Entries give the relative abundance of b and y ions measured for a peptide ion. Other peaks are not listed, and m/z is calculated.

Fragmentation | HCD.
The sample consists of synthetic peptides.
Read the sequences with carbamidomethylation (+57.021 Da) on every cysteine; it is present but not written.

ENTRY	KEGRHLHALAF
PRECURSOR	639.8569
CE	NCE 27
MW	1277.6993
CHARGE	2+
557.317:999 [b10^2]
521.799:803 [b9^2]
465.257:362 [b8^2]
429.738:123 [b7^2]
858.469:114 [b7]
721.410:111 [b6]
558.303:100 [y5]
237.123:72 [y2]
575.809:53 [y10^2]
929.506:51 [b8]
1021.569:50 [y9]
608.326:43 [b5]
511.288:34 [y9^2]
471.267:34 [b4]
1150.612:27 [y10]
808.446:22 [y7]
421.245:18 [y4]
258.145:16 [b2]
671.388:15 [y6]
END

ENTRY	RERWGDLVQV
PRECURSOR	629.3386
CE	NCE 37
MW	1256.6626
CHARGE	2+
400.694:999 [b6^2]
457.236:135 [b7^2]
506.770:132 [b8^2]
570.799:84 [b9^2]
246.145:63 [y2]
1012.532:50 [b8]
972.526:43 [y8]
286.151:43 [b2]
118.086:40 [y1]
913.464:34 [b7]
343.180:25 [b5^2]
END

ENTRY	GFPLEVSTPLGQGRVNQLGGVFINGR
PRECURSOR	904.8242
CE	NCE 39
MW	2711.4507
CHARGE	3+
941.524:999 [y18^2]
175.119:394 [y1]
819.447:337 [y8]
1035.564:298 [y20^2]
932.531:208 [y9]
836.456:192 [y16^2]
346.183:181 [y3]
1174.633:175 [y11]
606.336:173 [y5]
762.426:132 [y7]
459.267:127 [y4]
1273.701:120 [y12]
1060.590:110 [y10]
232.140:109 [y2]
892.998:85 [y17^2]
743.916:72 [y14^2]
807.945:49 [y15^2]
205.097:40 [b2]
END

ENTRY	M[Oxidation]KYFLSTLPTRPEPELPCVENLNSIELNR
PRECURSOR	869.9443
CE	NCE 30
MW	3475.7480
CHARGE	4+
845.448:999 [y7]
960.500:725 [b16^2]
731.405:550 [y6]
903.958:440 [b15^2]
531.289:411 [y4]
1072.575:305 [y9]
175.119:275 [y1]
958.532:263 [y8]
644.373:253 [y5]
402.246:247 [y3]
1201.617:245 [y10]
699.353:186 [b5]
439.201:183 [b3]
779.388:178 [y13^2]
1089.042:171 [b18^2]
1000.517:170 [b8]
276.138:158 [b2]
289.162:147 [y2]
790.911:125 [b13^2]
1300.686:124 [y11]
1138.576:110 [b19^2]
266.148:103 [y4^2]
786.385:91 [b6]
1190.600:89 [y20^2]
1101.553:88 [b28^3]
839.437:84 [b14^2]
1198.618:83 [b10]
887.433:82 [b7]
1557.769:81 [y13]
586.269:79 [b4]
864.115:72 [y22^3]
1009.027:64 [b17^2]
1097.570:60 [b9]
900.451:56 [y15^2]
1062.026:52 [y18^2]
END